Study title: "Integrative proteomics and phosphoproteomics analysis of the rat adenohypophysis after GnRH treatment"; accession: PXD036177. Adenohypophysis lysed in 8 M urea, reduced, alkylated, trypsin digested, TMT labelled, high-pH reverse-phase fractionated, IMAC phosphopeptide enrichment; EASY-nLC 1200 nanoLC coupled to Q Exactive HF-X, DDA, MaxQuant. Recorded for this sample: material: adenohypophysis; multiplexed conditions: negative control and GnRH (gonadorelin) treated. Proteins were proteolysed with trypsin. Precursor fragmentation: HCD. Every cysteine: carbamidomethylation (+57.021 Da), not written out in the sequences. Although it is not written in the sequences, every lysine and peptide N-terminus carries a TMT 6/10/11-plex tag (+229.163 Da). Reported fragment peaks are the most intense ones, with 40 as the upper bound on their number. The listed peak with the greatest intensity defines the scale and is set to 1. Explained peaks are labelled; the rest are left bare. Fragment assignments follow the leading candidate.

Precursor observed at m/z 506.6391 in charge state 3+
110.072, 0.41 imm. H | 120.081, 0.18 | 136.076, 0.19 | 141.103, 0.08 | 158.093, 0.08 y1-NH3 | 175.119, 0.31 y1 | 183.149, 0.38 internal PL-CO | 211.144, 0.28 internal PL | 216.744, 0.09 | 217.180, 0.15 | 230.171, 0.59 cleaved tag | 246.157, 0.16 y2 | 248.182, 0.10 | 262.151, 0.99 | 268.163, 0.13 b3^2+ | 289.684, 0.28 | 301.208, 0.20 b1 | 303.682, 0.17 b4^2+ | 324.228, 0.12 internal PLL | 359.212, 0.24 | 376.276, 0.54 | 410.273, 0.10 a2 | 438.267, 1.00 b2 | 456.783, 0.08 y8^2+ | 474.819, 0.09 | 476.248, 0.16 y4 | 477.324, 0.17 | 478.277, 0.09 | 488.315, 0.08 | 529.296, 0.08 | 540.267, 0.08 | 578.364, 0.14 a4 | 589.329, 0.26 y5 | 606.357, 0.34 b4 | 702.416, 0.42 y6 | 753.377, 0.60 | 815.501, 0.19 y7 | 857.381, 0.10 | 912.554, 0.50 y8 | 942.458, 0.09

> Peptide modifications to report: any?
No.

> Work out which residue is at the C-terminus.
Residue: arginine (R).

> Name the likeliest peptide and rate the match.
AHPAPLLLTEAR (0.99)

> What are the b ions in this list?
b1, b2, b3 and b4.

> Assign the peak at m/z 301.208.
Assignment for m/z 301.208: b1, i.e. the first residue (A), charge 1+.